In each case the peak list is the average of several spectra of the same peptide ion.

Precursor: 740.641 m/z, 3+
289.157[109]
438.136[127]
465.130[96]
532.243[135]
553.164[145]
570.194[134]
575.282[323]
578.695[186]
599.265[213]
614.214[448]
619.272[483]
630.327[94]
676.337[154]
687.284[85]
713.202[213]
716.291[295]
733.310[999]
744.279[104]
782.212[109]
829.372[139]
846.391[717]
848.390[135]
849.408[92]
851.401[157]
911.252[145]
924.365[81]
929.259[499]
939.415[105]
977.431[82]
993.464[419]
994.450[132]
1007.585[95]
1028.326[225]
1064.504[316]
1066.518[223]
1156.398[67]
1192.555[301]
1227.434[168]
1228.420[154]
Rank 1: C[Carbamidomethyl]YNDC[Carbamidomethyl]SEVQAFLNSDQNR
Probability: 0.99
Molecular formula: C89H134N28O35S2 | Monoisotopic mass: 2218.9008 Da | Intensity explained: 67%
Ion assignments:
289.157,y2 +NR
532.243,y4 +DQ
619.272,y5 +S
733.310,y6 +N
846.391,y7 +L
993.464,y8 +F
1064.504,y9 +A
1192.555,y10 +Q
687.284,y17+++
438.136,b3 +C[Carbamidomethyl]YN
553.164,b4 +D
713.202,b5 +C[Carbamidomethyl]
929.259,b7 +SE
1028.326,b8 +V
1156.398,b9 +Q
1227.434,b10 +A
716.291,y6-NH3
829.372,y7-NH3
782.212,b6-H2O
911.252,b7-H2O
1228.420,b10 iso1

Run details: Organism: Zea mays. Peptide fragmentation: CID.